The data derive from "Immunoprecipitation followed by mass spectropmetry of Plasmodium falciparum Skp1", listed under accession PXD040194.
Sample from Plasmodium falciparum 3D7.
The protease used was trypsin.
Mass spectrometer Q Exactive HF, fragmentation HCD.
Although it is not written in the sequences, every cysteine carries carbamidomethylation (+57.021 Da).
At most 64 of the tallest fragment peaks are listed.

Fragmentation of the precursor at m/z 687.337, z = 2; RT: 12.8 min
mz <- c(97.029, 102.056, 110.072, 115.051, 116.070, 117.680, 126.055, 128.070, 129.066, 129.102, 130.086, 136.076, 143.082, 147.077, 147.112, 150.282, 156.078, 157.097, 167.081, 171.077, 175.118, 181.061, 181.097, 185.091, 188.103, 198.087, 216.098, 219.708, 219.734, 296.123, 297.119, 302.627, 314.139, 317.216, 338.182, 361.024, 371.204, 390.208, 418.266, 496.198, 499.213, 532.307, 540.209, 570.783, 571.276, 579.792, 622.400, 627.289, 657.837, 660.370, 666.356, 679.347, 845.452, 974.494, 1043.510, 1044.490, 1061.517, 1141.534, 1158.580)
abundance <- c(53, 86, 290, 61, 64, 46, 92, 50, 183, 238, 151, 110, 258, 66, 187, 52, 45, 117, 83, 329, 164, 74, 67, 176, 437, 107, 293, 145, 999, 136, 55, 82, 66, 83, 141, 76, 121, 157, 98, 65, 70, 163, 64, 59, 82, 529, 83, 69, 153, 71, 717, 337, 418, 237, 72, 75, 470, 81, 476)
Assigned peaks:
ion	m/z
imm(E)	102.056
y1-H2O	129.102
y1-NH3	130.086
y1	147.112
int. PS-CO	157.097
int. PS-H2O	167.081
int. PS	185.091
a2	188.103
b2-H2O	198.087
b2	216.098
b3-NH3	296.123
y3	317.216
y4	418.266
int. PSEGQ	499.213
y5	532.307
y11-H2O(2+)	570.783
y11-NH3(2+)	571.276
y11(2+)	579.792
y6	660.370
y8	845.452
y9	974.494
y10-H2O	1043.510
y10-NH3	1044.490
y10	1061.517
y11-NH3	1141.534
y11	1158.580
Best match: NTPSEGQQNTGLK, 0.99
Mods: none
Intensity explained: 48%
Backbone bonds with an ion: 9 of 12
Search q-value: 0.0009
Source protein: Erythrocyte membrane protein 3 (PF3D7_0201900, O96124)
Residues whose order the peaks leave open: N1-T2, G6-Q7, G11-L12